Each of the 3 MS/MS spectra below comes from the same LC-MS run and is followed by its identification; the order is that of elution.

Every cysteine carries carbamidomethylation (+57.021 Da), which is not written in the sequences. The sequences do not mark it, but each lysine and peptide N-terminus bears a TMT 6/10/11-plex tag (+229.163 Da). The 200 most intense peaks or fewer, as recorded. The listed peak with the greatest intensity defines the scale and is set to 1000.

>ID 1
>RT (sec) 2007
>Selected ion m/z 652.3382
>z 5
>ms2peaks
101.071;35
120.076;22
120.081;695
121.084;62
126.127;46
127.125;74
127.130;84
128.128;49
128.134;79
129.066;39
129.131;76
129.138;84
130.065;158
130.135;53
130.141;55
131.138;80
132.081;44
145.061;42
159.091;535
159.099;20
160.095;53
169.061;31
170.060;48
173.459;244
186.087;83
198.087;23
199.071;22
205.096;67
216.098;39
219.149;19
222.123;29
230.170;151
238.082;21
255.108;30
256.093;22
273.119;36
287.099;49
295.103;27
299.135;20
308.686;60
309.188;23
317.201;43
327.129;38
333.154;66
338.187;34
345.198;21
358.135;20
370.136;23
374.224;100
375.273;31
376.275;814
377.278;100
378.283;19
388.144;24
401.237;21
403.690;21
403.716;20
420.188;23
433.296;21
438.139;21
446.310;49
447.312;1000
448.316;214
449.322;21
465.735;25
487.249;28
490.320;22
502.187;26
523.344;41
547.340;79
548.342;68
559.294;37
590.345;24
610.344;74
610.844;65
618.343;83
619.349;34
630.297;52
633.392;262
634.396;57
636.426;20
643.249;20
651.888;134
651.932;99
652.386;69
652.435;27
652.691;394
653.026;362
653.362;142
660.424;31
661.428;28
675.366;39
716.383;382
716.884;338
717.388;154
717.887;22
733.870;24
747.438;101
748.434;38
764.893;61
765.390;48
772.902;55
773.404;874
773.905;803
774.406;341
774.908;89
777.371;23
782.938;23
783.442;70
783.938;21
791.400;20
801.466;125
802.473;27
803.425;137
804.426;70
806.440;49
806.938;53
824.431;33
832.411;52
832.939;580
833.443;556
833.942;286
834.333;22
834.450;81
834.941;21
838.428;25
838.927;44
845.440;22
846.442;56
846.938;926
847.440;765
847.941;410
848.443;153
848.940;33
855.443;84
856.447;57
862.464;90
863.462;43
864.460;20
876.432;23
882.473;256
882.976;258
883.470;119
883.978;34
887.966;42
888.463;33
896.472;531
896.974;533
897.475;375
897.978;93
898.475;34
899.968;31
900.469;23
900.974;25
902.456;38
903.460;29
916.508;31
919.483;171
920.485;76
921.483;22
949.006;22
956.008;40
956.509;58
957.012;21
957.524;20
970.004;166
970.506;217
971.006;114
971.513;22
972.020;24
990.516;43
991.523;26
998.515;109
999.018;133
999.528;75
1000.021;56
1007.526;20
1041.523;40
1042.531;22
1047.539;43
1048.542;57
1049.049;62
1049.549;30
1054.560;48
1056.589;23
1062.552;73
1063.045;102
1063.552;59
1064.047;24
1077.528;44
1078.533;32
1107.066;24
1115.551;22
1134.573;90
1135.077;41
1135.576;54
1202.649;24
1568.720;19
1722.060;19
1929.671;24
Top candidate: SGPFGQIFRPDNFVFGQSGAGN[Deamidated]NWAK
Posterior probability: 85%
Runners-up: SGPFGQIFRPDNFVFGQSGAGNN[Deamidated]WAK (10%)
Calculated monoisotopic mass: 3256.6460 Da; Mass error: +2.6 ppm
What each peak is under the best match: 376.275 = y_1 | 447.312 = y_2 | 633.392 = y_3 | 747.438 = y_4 | 862.464 = y_5 | 919.483 = y_6 | 990.516 = y_7 | 1047.539 = y_8 | 1134.573 = y_9 | 733.870 = y_12²⁺ | 317.201 = b_1 | 374.224 = b_2 | 618.343 = b_4 | 675.366 = b_5 | 803.425 = b_6 | 916.508 = b_7 | 610.344 = b_9²⁺ | 716.383 = b_11²⁺ | 773.404 = b_12²⁺ | 846.938 = b_13²⁺ | 896.472 = b_14²⁺ | 970.004 = b_15²⁺ | 998.515 = b_16²⁺ | 1062.552 = b_17²⁺ | 308.686 = y_3-NH3²⁺ | 845.440 = y_5-NH3 | 902.456 = y_6-NH3 | 487.249 = y_7-NH3²⁺ | 1202.649 = b_9-NH3 | 764.893 = b_12-NH3²⁺ | 838.428 = b_13-NH3²⁺ | 887.966 = b_14-NH3²⁺ | 590.345 = a_4 | 129.066 = internal GA | 145.061 = internal SG | 186.087 = internal GQ | 198.087 = internal QS-H2O | 205.096 = internal FG | 216.098 = internal QS | 255.108 = internal GQS-H2O | 273.119 = internal GQS | 287.099 = internal GN[Deamidated]N | 327.129 = internal PDN | 333.154 = internal FGQ | 358.135 = internal AGN[Deamidated]N | 420.188 = internal FGQS | 101.071 = imm Q | 120.081 = imm F | 159.091 = imm W | 230.170 = whole tag | 126.127 = tag reporter | 127.125 = tag reporter | 127.130 = tag reporter | 128.128 = tag reporter | 128.134 = tag reporter | 129.131 = tag reporter | 129.138 = tag reporter | 130.135 = tag reporter | 130.141 = tag reporter | 131.138 = tag reporter | 121.084 = imm F M+1 | 160.095 = imm W M+1 | 309.188 = y_3-NH3²⁺ M+1 | 377.278 = y_1 M+1 | 378.283 = y_1 M+2 | 448.316 = y_2 M+1 | 449.322 = y_2 M+2 | 610.844 = b_9²⁺ M+1 | 619.349 = b_4 M+1 | 634.396 = y_3 M+1 | 716.884 = b_11²⁺ M+1 | 717.388 = b_11²⁺ M+2 | 717.887 = b_11²⁺ M+3 | 765.390 = b_12-NH3²⁺ M+1 | 773.905 = b_12²⁺ M+1 | 774.406 = b_12²⁺ M+2 | 774.908 = b_12²⁺ M+3 | 804.426 = b_6 M+1 | 838.927 = b_13-NH3²⁺ M+1 | 847.440 = b_13²⁺ M+1 | 847.941 = b_13²⁺ M+2 | 848.443 = b_13²⁺ M+3 | 863.462 = y_5 M+1 | 864.460 = y_5 M+2 | 888.463 = b_14-NH3²⁺ M+1 | 896.974 = b_14²⁺ M+1 | 897.475 = b_14²⁺ M+2 | 897.978 = b_14²⁺ M+3 | 903.460 = y_6-NH3 M+1 | 920.485 = y_6 M+1 | 921.483 = y_6 M+2 | 970.506 = b_15²⁺ M+1 | 971.006 = b_15²⁺ M+2 | 971.513 = b_15²⁺ M+3 | 991.523 = y_7 M+1 | 999.018 = b_16²⁺ M+1 | 999.528 = b_16²⁺ M+2 | 1000.021 = b_16²⁺ M+3 | 1063.045 = b_17²⁺ M+1 | 1063.552 = b_17²⁺ M+2 | 1064.047 = b_17²⁺ M+3 | 1135.576 = y_9 M+1

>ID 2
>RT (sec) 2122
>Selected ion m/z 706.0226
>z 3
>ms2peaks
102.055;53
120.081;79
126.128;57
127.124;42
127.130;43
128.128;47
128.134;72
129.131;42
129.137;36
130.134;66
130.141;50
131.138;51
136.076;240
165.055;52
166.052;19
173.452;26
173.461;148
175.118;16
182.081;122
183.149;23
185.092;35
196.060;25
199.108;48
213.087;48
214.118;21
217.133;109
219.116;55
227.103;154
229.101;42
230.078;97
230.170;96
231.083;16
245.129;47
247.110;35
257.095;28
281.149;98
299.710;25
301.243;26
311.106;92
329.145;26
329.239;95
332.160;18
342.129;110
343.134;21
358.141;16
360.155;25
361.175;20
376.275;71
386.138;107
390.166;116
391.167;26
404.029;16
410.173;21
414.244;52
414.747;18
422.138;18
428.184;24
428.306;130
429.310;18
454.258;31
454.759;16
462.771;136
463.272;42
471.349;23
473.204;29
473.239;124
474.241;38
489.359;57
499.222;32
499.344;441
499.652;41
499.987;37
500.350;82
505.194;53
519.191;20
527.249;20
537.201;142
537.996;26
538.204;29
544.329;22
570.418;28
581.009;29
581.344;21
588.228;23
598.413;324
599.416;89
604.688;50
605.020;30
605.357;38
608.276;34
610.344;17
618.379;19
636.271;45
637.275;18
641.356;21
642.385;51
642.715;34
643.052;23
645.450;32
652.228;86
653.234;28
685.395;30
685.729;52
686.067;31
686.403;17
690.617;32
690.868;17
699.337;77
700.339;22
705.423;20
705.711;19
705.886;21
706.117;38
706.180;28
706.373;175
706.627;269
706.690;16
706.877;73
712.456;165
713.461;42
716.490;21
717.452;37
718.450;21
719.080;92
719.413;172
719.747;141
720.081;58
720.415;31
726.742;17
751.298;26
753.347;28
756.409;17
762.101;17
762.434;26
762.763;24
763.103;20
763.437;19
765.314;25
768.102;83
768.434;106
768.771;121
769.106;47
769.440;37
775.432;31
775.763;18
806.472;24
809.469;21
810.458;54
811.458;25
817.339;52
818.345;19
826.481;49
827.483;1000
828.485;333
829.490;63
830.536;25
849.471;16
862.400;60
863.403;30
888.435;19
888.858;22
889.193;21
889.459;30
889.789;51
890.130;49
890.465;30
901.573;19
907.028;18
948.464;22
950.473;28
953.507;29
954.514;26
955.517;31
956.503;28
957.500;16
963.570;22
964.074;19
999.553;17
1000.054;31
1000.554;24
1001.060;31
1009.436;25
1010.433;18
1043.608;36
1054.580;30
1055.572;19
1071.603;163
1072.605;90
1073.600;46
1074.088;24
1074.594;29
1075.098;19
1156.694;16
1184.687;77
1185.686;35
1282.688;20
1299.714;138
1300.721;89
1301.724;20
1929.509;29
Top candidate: VVAVNDPFIDPEYM[Oxidation]VY
Posterior probability: 99%
Runners-up: none
Calculated monoisotopic mass: 2115.0437 Da; Mass error: +1.1 ppm; Protein match: Glyceraldehyde-3-phosphate dehydrogenase, testis-specific (GAPDHS, O14556)
What each peak is: 182.081 = y_1 | 281.149 = y_2 | 428.184 = y_3 | 817.339 = y_6 | 329.239 = b_1 | 428.306 = b_2 | 499.344 = b_3 | 598.413 = b_4 | 712.456 = b_5 | 827.483 = b_6 | 1071.603 = b_8 | 1184.687 = b_9 | 1299.714 = b_10 | 410.173 = y_3-H2O | 527.249 = y_4-CH4SO | 753.347 = y_6-CH4SO | 809.469 = b_6-H2O | 810.458 = b_6-NH3 | 1054.580 = b_8-NH3 | 1282.688 = b_10-NH3 | 301.243 = a_1 | 471.349 = a_3 | 570.418 = a_4 | 1043.608 = a_8 | 1156.694 = a_9 | 185.092 = internal DP-CO | 199.108 = internal PE-CO | 213.087 = internal DP | 214.118 = internal VN | 217.133 = internal PF-CO | 219.116 = internal M[Oxidation]V-CO | 227.103 = internal PE | 230.078 = internal ND | 245.129 = internal PF | 247.110 = internal M[Oxidation]V | 311.106 = internal YM[Oxidation] | 329.145 = internal VND | 342.129 = internal DPE | 360.155 = internal DPF | 390.166 = internal PEY | 473.239 = internal DPFI | 505.194 = internal DPEY | 537.201 = internal PEYM[Oxidation] | 636.271 = internal PEYM[Oxidation]V | 699.337 = internal PFIDPE | 102.055 = imm E | 120.081 = imm F | 136.076 = imm Y | 230.170 = whole tag | 126.128 = tag reporter | 127.124 = tag reporter | 127.130 = tag reporter | 128.128 = tag reporter | 128.134 = tag reporter | 129.131 = tag reporter | 129.137 = tag reporter | 130.134 = tag reporter | 130.141 = tag reporter | 131.138 = tag reporter | 231.083 = internal ND M+1 | 343.134 = internal DPE M+1 | 391.167 = internal PEY M+1 | 429.310 = b_2 M+1 | 474.241 = internal DPFI M+1 | 500.350 = b_3 M+1 | 538.204 = internal PEYM[Oxidation] M+1 | 599.416 = b_4 M+1 | 637.275 = internal PEYM[Oxidation]V M+1 | 700.339 = internal PFIDPE M+1 | 713.461 = b_5 M+1 | 811.458 = b_6-NH3 M+1 | 818.345 = y_6 M+1 | 828.485 = b_6 M+1 | 829.490 = b_6 M+2 | 1072.605 = b_8 M+1 | 1073.600 = b_8 M+2 | 1185.686 = b_9 M+1 | 1300.721 = b_10 M+1 | 1301.724 = b_10 M+2

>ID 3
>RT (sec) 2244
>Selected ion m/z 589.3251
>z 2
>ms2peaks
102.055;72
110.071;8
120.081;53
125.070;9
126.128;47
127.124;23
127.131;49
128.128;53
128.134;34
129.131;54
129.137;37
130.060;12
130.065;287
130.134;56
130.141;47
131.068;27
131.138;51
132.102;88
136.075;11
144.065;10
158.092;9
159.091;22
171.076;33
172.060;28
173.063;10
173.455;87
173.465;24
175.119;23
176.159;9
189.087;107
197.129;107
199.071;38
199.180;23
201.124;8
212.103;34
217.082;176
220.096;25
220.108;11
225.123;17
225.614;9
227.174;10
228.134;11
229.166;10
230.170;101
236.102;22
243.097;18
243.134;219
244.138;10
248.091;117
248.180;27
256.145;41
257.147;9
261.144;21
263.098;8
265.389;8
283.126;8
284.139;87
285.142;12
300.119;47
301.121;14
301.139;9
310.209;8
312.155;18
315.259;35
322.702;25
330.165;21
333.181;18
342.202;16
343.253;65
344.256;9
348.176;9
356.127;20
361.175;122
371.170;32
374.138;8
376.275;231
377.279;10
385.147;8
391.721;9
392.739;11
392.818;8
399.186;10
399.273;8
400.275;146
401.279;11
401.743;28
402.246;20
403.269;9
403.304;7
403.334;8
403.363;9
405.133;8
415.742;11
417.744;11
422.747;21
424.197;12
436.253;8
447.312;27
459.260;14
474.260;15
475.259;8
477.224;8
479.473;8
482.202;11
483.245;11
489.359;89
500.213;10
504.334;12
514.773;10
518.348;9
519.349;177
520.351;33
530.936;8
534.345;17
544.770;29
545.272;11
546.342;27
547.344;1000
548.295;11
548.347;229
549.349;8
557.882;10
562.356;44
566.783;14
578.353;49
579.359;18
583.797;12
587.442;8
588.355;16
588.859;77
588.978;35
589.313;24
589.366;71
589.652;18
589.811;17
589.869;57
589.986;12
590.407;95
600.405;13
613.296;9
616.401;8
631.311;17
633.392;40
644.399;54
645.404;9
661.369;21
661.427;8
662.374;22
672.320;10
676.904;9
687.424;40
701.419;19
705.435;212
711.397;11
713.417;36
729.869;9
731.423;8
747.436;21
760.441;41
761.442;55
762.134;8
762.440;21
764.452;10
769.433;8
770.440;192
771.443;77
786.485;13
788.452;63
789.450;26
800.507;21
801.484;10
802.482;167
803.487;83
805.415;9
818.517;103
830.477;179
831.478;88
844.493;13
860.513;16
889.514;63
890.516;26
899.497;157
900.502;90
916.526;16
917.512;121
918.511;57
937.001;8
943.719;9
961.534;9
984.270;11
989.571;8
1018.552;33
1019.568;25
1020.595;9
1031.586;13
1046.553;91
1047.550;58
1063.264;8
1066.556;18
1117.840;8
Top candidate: IGFPWSEI
Posterior probability: 99%
Runners-up: none
Calculated monoisotopic mass: 1176.6382 Da; Mass error: -2.2 ppm
What each peak is: 132.102 = y_1 | 261.144 = y_2 | 348.176 = y_3 | 631.311 = y_5 | 343.253 = b_1 | 400.275 = b_2 | 547.344 = b_3 | 644.399 = b_4 | 830.477 = b_5 | 917.512 = b_6 | 1046.553 = b_7 | 243.134 = y_2-H2O | 330.165 = y_3-H2O | 613.296 = y_5-H2O | 899.497 = b_6-H2O | 315.259 = a_1 | 519.349 = a_3 | 616.401 = a_4 | 802.482 = a_5 | 889.514 = a_6 | 1018.552 = a_7 | 189.087 = internal SE-CO | 199.071 = internal SE-H2O | 217.082 = internal SE | 256.145 = internal PW-CO | 284.139 = internal PW | 371.170 = internal PWS | 500.213 = internal PWSE | 102.055 = imm E | 120.081 = imm F | 159.091 = imm W | 230.170 = whole tag | 126.128 = tag reporter | 127.124 = tag reporter | 127.131 = tag reporter | 128.128 = tag reporter | 128.134 = tag reporter | 129.131 = tag reporter | 129.137 = tag reporter | 130.134 = tag reporter | 130.141 = tag reporter | 131.138 = tag reporter | 244.138 = y_2-H2O M+1 | 257.147 = internal PW-CO M+1 | 285.142 = internal PW M+1 | 344.256 = b_1 M+1 | 401.279 = b_2 M+1 | 520.351 = a_3 M+1 | 548.347 = b_3 M+1 | 549.349 = b_3 M+2 | 645.404 = b_4 M+1 | 803.487 = a_5 M+1 | 831.478 = b_5 M+1 | 890.516 = a_6 M+1 | 900.502 = b_6-H2O M+1 | 918.511 = b_6 M+1 | 1047.550 = b_7 M+1

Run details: Sample source (organism): Homo sapiens. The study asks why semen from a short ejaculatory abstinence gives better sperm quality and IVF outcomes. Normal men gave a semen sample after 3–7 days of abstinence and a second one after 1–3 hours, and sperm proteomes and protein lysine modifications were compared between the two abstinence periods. Sample conditions: material: sperm from semen; clinical group: normal. Digestion of the proteins employed trypsin. The measurements used Orbitrap Fusion as the mass spectrometer and HCD for fragmentation.